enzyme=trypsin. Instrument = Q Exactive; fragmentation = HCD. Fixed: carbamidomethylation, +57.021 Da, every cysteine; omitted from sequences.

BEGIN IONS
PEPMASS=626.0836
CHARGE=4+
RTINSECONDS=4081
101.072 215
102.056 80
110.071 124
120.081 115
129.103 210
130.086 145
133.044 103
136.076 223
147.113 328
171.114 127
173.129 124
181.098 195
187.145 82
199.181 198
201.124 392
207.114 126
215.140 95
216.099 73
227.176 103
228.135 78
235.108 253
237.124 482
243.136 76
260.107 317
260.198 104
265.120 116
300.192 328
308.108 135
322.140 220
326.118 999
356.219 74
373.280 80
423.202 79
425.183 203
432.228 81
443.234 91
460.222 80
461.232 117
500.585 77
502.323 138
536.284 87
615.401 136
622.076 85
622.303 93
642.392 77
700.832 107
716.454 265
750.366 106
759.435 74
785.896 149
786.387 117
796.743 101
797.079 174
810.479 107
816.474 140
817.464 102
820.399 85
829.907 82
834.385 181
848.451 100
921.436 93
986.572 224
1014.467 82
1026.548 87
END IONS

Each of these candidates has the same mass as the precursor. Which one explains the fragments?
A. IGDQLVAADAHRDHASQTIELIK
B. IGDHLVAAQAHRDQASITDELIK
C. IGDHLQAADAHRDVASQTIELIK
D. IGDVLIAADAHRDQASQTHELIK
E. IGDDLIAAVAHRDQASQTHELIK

C fits best.

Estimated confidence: confident
Assigned peaks: immonium Q at 101.072, immonium E at 102.056, immonium H at 110.071, y1-H2O+ at 129.103, y1-NH3+ at 130.086, y1+ at 147.113, b2+ at 171.114, y3++ at 187.145, y2+ at 260.198, int(IEL) at 356.219, y3+ at 373.280, b4+ at 423.202, b9++ at 461.232, b14+++ at 500.585, y4+ at 502.323, b5+ at 536.284, y5+ at 615.401, b13++ at 700.832, y6+ at 716.454, b14++ at 750.366, b15++ at 785.896, y22+++ at 796.743, y22+++ M+1 at 797.079, b16-H2O++ at 820.399, y15++ at 848.451, b9+ at 921.436